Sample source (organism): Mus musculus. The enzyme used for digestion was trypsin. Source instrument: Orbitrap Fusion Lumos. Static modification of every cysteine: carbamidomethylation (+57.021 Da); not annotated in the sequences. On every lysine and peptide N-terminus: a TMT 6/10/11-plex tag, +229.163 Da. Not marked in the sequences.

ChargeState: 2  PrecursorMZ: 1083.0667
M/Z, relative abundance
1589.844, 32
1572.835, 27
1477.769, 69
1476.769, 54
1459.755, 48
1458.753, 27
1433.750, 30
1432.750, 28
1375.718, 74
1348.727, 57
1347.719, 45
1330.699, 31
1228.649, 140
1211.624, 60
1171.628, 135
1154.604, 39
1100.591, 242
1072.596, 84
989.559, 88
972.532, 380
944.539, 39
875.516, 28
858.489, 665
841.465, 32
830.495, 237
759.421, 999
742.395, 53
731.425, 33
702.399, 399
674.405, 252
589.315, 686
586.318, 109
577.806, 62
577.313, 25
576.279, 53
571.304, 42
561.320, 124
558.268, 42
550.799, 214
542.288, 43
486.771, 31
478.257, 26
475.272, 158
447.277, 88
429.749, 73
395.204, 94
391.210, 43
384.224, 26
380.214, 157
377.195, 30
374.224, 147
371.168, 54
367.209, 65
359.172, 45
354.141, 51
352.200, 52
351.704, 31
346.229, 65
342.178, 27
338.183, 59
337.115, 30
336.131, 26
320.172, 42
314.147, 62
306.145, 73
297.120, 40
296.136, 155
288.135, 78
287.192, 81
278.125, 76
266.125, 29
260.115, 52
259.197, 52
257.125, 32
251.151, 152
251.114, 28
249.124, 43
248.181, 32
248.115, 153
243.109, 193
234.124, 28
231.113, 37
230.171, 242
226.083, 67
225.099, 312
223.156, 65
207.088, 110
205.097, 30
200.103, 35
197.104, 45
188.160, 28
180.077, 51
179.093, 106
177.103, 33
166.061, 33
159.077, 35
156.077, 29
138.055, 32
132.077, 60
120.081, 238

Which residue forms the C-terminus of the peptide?
Y (tyrosine).

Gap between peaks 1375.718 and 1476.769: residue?
Gap 101.051: threonine (T), residue mass 101.048.

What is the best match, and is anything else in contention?
1) GSTNLGVNQAGFTLHSAVY: confident

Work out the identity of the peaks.
b_6 759.421
b_4 589.315
b_7 858.489
b_5 702.399
b_8 972.532
int. HS 225.099
a_5 674.405
b_9 1100.591
cleaved tag 230.171
Imm-F 120.081
a_7 830.495
int. NQ 243.109
b_3 475.272
int. HSA 296.136
int. LH 251.151
b_2 374.224
b_11 1228.649
b_10 1171.628
a_4 561.320
int. HS-H2O 207.088
int. HSAV 395.204
a_3 447.277
a_9 1072.596
b_1 287.192
int. GFT-H2O 288.135
int. HSA-H2O 278.125
b_12 1375.718
int. GFT 306.145
b_13 isotope 1477.769
int. LH-CO 223.156
a_2 346.229
int. NQA 314.147
b_11-NH3 1211.624
int. LHS 338.183
a_12 isotope 1348.727
b_13 1476.769
int. NQAG 371.168
y_5 576.279
b_6-NH3 742.395
a_1 259.197
int. TLH 352.200
a_12 1347.719
int. HS-CO 197.104
int. FT 249.124
int. LHS-H2O 320.172
b_4-H2O 571.304
y_5-H2O 558.268
a_8 944.539
b_10-NH3 1154.604
int. FT-H2O 231.113
int. SA 159.077
int. QA 200.103
a_6 731.425
int. GF-CO 177.103
int. QAG 257.125
b_7-NH3 841.465
b_14 1589.844
int. GF 205.097
b_14-NH3 1572.835
b_13-H2O 1458.753
int. VNQ 342.178
int. NLGV 384.224

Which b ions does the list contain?
b1, b2, b3, b4, b5, b6, b7, b8, b9, b10, b11, b12, b13 and b14.

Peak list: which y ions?
y5.